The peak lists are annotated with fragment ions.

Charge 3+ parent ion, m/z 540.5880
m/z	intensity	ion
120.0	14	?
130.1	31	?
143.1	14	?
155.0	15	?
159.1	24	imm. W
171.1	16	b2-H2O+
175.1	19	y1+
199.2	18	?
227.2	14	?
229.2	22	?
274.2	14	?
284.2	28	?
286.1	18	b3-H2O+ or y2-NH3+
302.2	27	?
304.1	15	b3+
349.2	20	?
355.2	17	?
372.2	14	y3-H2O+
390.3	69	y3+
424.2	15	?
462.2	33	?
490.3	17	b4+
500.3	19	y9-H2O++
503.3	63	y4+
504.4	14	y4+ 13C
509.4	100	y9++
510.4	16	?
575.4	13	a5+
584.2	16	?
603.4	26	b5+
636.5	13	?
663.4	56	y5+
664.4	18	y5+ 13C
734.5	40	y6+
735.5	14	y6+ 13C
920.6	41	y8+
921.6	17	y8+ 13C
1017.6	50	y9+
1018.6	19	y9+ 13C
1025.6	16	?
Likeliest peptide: STDWLPGEAC[+57.0215]ISQR 99%
PTMs: carbamidomethylation on C10; Precursor mass error: +0.7 ppm; Backbone bonds with an ion: 9 of 13; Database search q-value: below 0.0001

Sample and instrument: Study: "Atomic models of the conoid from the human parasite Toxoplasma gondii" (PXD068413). The specimen is from Toxoplasma gondii. The proteins were cleaved with trypsin. Instrument used: Orbitrap Eclipse. Fragment m/z values are accurate only to about 0.5.